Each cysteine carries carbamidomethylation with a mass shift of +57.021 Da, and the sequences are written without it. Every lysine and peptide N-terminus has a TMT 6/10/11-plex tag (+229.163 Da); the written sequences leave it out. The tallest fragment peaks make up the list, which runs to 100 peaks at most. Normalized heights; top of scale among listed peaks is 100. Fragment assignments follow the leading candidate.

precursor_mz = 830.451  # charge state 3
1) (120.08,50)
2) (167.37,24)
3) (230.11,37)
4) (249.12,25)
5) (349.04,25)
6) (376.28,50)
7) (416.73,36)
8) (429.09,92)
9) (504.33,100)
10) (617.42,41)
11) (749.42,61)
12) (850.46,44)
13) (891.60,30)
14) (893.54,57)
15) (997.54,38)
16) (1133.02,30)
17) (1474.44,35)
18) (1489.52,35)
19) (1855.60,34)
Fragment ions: 376.28 y1; 504.33 y2; 617.42 y3; 893.54 y5; 749.42 b5; 850.46 b6; 997.54 b7; 230.11 int TQ; 249.12 int TF; 120.08 immonium F
Best match: SISMTTFTQQEIEFLQK
Match confidence: 90%
Other contenders: none
PTMs: only the fixed ones | Molecular formula: C106[13C]8H183N23[15N]2O34S | Explained intensity: 60% | Backbone bonds with an ion: 7 of 16 | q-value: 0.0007 | Order taken from the database: S1-T5, T8-I12, E13-F14

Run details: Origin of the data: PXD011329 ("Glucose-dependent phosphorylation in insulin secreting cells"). Sample from Rattus norvegicus. Sample conditions: strain: INS-1E; material: cell lysate; medium: Krebs-Ringer bicarbonate HEPES buffer; multiplexed conditions: high glucose 16.7 mM and low glucose 2.5 mM at 5, 30 and 60 min. Digestion protease: trypsin. The spectra were recorded on LTQ Orbitrap Elite.